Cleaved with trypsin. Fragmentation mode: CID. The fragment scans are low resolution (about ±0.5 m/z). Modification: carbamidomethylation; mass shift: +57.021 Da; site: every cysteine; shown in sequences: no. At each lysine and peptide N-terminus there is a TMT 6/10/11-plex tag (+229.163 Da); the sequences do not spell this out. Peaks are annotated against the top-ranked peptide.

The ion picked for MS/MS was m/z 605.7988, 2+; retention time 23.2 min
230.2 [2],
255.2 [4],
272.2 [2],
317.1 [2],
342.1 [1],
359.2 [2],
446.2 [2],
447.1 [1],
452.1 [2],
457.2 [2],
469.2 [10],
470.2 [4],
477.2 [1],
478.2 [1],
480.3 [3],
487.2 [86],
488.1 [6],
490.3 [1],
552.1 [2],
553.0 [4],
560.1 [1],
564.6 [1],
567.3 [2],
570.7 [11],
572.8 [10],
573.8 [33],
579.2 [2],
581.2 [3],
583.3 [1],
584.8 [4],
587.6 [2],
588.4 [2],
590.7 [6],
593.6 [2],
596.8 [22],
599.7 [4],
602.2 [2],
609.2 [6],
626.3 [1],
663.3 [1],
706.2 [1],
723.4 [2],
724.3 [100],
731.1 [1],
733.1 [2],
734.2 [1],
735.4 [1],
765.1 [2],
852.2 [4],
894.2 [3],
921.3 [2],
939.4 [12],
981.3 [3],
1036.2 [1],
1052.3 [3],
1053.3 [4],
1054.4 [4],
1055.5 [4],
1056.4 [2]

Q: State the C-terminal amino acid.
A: R, arginine.

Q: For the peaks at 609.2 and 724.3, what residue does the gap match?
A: The match is aspartate (D): gap 115.1, residue mass 115.0.

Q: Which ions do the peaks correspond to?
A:
y2-NH3	255.2
y2	272.2
y4-H2O	469.2
b2	480.3
y4	487.2
y4 M+1	488.1
a3	581.2
precursor-H2O²⁺	596.8
y5	602.2
b3	609.2
b4	724.3
b5	852.2
y7	894.2
b6	939.4

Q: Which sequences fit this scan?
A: SYEDQSPR (0.99)

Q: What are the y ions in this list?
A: y2, y4, y5 and y7.

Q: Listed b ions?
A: b2, b3, b4, b5 and b6.